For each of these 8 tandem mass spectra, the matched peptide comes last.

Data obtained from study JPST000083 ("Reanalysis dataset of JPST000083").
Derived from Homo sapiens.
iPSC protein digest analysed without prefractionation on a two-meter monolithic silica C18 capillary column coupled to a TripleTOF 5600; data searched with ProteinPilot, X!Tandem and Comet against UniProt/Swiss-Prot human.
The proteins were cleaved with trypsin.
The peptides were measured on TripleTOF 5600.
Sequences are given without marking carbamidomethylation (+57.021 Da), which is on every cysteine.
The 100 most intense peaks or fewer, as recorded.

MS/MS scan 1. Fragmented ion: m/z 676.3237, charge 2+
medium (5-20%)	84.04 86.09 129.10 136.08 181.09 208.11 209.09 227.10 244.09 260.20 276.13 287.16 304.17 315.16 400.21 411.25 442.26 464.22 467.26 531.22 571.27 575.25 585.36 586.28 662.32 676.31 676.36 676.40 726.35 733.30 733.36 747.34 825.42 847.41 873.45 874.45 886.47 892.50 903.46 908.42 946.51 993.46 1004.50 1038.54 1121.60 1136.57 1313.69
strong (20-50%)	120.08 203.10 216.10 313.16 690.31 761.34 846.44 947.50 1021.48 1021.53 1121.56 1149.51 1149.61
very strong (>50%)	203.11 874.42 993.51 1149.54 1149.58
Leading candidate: TEAEMKASEDLK
Confidence: fairly high, 85%
Ion assignments: a2 (203.11); y2 (260.20); y6 (662.32); b6 (690.31); a7 (733.36); b7 (761.34); y8-H2O (903.46); y10 (1121.56)

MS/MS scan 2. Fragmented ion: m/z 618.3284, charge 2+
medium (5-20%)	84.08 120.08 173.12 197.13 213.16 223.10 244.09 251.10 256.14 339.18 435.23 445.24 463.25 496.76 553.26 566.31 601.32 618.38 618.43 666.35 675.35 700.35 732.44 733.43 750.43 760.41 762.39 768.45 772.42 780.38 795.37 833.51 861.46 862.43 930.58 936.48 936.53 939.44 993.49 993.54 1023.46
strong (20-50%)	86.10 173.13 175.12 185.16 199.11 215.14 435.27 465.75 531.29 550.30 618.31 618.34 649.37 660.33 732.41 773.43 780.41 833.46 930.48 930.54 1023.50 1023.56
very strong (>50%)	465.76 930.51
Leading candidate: VISYLEGEAVR
Confidence: fairly high, 90%
Ion assignments: imm. L/I (86.10); y1 (175.12); a2 (185.16); b2 (213.16); b4-H2O (445.24); b4 (463.25); y5 (531.29); parent++ (618.34); y6 (660.33); b7 (762.39); y7 (773.43); y8 (936.48); y9 (1023.50)

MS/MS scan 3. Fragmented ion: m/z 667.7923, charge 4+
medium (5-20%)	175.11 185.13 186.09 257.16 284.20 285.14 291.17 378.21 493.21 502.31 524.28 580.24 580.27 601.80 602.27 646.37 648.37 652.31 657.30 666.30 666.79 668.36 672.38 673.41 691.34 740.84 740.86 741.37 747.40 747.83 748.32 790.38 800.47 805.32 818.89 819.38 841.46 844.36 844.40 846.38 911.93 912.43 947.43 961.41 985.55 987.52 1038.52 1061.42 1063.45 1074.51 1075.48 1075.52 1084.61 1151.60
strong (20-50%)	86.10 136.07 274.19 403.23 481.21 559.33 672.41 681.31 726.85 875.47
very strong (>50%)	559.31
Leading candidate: INNHEHTDIQEYIGCYTSDSSGK
Confidence: fairly high, 90%
Ion assignments: imm. L/I (86.10); y3 (291.17); y4 (378.21); b8++ (481.21); b11-H2O++ (657.30); y7 (681.31); b12++ (747.83); y8 (844.36); b7 (846.38); b8 (961.41); y10 (1061.42); b9 (1074.51)

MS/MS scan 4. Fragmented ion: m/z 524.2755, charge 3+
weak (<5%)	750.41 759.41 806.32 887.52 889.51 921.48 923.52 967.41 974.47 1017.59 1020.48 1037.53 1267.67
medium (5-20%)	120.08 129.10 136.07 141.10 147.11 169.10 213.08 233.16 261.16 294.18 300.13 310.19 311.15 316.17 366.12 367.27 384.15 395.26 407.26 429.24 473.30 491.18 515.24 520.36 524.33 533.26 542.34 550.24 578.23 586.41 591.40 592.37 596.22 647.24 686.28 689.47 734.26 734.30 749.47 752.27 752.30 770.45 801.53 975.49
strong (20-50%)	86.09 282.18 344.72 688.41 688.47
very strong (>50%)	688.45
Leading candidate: ETYDSSSLPALLFK
Confidence: fairly high, 90%
Ion assignments: imm. L/I (86.09); imm. Y (136.07); b2-H2O (213.08); internal-LPA (282.18); y2 (294.18); y6++ (344.72); y3 (407.26); b4-H2O (491.18); y4 (520.36); y5 (591.40); b5 (596.22); y6 (688.45); b7-H2O (752.27); y7 (801.53)

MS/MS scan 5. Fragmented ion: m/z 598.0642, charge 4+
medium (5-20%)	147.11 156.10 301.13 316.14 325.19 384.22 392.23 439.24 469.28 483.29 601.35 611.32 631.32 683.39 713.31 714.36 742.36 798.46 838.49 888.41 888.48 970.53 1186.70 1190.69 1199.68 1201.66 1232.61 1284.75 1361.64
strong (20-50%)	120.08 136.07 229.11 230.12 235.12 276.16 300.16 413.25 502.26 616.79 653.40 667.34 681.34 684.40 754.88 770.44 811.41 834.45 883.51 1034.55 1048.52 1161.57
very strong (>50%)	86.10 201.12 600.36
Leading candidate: DIALVQQLFEALCKEEPETR
Confidence: fairly high, 90%
Ion assignments: imm. L/I (86.10); imm. F (120.08); a2 (201.12); b2 (229.11); b4 (413.25); y4 (502.26); y10++ (616.79); y5 (631.32); y11++ (681.34); y13++ (811.41); b18-H2O++ (1048.52); y9 (1161.57); y10 (1232.61); y11 (1361.64)

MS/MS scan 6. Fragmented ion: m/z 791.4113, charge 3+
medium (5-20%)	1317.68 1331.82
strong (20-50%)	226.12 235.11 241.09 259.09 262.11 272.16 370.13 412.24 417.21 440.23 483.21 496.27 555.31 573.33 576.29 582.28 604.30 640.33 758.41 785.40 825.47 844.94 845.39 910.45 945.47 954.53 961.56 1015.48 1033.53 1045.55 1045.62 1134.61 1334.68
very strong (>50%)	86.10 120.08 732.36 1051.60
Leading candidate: (-17.03)-QEELVQQTVSLTSTLQQDWR
Confidence: fairly high, 90%
Ion assignments: imm. L/I (86.10); b3 (370.13); b4 (483.21); b5 (582.28); y4 (604.30); y5 (732.36); parent-H2O+++ (785.40); y16++ (945.47); y8-H2O (1015.48); y11 (1334.68)

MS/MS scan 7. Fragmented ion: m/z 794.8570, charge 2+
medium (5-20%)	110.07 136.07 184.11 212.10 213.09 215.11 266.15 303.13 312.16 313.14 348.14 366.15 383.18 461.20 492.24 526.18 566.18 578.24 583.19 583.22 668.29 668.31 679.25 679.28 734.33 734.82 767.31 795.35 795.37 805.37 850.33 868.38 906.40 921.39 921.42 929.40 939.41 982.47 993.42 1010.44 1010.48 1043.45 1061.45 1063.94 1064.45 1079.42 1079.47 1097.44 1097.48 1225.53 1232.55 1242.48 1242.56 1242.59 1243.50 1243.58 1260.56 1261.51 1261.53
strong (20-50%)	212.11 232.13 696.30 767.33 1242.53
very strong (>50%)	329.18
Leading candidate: NNHCGIATAASYPNV
Confidence: high, 99%
Ion assignments: imm. H (110.07); imm. Y (136.07); y2 (232.13); y3-NH3 (312.16); y3 (329.18); b3-H2O (348.14); b3 (366.15); b9-H2O++ (461.20); y4 (492.24); b4 (526.18); b5-NH3 (566.18); a6 (668.29); b6-NH3 (679.25); b6 (696.30); b7 (767.33); y8-NH3 (805.37); b8 (868.38); b9-H2O (921.39); b9 (939.41); b10-NH3 (993.42); b10 (1010.44); b11-H2O (1079.47); b11 (1097.48); a12 (1232.55); b12-H2O (1242.53); b12-NH3 (1243.50); b12 (1260.56)

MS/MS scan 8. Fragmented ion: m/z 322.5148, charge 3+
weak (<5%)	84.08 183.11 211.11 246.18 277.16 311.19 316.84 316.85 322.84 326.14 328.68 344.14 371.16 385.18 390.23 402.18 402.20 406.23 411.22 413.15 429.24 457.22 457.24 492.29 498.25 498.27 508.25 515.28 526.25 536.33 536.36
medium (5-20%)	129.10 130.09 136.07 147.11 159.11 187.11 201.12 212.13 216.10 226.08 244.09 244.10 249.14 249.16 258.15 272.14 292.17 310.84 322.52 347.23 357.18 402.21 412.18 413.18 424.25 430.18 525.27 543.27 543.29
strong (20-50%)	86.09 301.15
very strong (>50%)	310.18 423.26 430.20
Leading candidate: SVNELIYK
Confidence: fairly high, 95%
Ion assignments: imm. K-NH3 (84.08); imm. L/I (86.09); y1-H2O (129.10); y1-NH3 (130.09); imm. Y (136.07); y1 (147.11); a2 (159.11); b2 (187.11); y3++ (212.13); internal-NE-CO (216.10); internal-NE-H2O (226.08); internal-NE (244.09); internal-IY-CO (249.16); internal-IY (277.16); y2-H2O (292.17); b3 (301.15); y2 (310.18); parent-NH3+++ (316.84); parent+++ (322.52); internal-NEL (357.18); a4 (402.20); y3-NH3 (406.23); b4-H2O (412.18); b4-NH3 (413.18); y3 (423.26); b4 (430.20); b5-H2O (525.27); b5-NH3 (526.25); b5 (543.29)